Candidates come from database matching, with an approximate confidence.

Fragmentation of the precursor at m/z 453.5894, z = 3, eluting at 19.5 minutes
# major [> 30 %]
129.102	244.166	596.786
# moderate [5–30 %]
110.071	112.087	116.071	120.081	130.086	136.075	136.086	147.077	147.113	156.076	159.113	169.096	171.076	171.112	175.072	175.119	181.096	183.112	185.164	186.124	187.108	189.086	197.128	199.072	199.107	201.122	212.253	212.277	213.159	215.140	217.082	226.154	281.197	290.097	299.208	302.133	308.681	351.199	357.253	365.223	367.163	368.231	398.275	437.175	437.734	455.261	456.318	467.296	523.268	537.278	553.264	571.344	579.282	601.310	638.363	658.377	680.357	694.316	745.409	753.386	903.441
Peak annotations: y(1) +K at 147.113, y(2) +P at 244.166, y(3) +L at 357.253, y(4) +V at 456.318, y(5) +D at 571.344, y(6) +S at 658.377, y(7) +S at 745.409, y(8)++ +E at 437.734, b(2) +GK at 186.124, b(3) +L at 299.208, b(4) +V at 398.275, b(9) at 903.441, y(1)-H2O at 129.102, y(1)-NH3 at 130.086, y(2)-H2O at 226.154, b(2)-NH3 at 169.096, b(3)-H2O at 281.197, b(5)-H2O at 467.296, internal SSD at 290.097, internal SDV at 302.133
Suggested sequence: GKLVSESSDVLPK
Reliability: high, 99%
Mods: none
Elemental formula: C59H103N15O21
Theoretical neutral mass: 1357.7453 Da
Precursor error: +0.8 ppm
Protein: Keratin, type II cytoskeletal 8 (KRT8, P05787)
Position in protein: 471-483
Termini: one end was not made by the enzyme
Stretches of unproven order: G1-K2

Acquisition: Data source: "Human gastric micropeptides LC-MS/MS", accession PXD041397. Material from Homo sapiens was analysed. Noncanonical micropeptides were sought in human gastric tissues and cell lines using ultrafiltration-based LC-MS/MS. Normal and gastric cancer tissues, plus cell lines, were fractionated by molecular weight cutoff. Digest: trypsin. For these measurements the instrument was Orbitrap Fusion Lumos.